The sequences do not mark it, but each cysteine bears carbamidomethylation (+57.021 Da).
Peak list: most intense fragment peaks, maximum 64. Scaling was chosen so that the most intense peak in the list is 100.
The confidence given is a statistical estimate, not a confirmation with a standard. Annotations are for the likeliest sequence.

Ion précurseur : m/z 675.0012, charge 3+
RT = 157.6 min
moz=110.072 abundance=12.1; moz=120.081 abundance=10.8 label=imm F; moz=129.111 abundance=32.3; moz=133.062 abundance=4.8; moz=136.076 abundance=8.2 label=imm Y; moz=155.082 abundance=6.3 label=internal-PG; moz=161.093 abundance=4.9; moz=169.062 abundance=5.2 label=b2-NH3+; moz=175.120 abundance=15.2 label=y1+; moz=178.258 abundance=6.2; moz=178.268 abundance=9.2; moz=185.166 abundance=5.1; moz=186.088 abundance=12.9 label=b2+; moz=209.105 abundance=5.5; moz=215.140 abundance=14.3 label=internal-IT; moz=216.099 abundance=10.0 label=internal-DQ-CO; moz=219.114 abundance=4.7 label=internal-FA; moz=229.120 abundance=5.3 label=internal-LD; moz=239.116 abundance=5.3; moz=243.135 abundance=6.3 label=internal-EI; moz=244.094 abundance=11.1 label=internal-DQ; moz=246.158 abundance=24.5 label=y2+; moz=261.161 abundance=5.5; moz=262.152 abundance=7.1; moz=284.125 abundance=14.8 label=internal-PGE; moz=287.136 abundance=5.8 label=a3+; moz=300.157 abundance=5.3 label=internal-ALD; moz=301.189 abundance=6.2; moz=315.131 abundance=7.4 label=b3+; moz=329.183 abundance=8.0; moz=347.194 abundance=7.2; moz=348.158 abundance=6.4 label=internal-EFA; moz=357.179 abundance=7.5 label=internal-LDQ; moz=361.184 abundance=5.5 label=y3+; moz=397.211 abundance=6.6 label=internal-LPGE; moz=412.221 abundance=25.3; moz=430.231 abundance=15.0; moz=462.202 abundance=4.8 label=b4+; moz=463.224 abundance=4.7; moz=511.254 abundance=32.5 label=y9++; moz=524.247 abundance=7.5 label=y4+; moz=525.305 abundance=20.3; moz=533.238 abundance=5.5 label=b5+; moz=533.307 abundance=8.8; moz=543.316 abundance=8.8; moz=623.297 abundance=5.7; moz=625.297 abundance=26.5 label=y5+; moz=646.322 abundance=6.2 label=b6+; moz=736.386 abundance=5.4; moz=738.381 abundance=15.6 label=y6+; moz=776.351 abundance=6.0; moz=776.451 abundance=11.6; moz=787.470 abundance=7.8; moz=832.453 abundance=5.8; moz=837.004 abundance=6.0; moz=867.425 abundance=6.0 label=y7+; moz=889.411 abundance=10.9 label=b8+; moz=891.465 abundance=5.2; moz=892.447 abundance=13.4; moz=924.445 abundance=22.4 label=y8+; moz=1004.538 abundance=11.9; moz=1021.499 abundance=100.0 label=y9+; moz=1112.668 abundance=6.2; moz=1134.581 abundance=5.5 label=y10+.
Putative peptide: GQEFALDQLPGEITYDAR
Assignment confidence: very strong, 99%
Mods: none
Chemical formula: C89H135N23O31
Monoisotopic mass: 2021.9694 Da
Error: +6.1 ppm
Bond coverage: 15 of 17
Residues the ladder does not order: G1-Q2, D7-Q8

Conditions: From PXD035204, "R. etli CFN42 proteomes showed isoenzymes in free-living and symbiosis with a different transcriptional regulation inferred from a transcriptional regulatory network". The sample analysed here came from Rhizobium etli CFN 42. The sample: strain: CFN42; material: bacteroids from root nodules; setting: symbiosis with Phaseolus vulgaris; time: 18 days post-inoculation. The peptides result from digestion with trypsin. Spectra were recorded on LTQ using HCD fragmentation.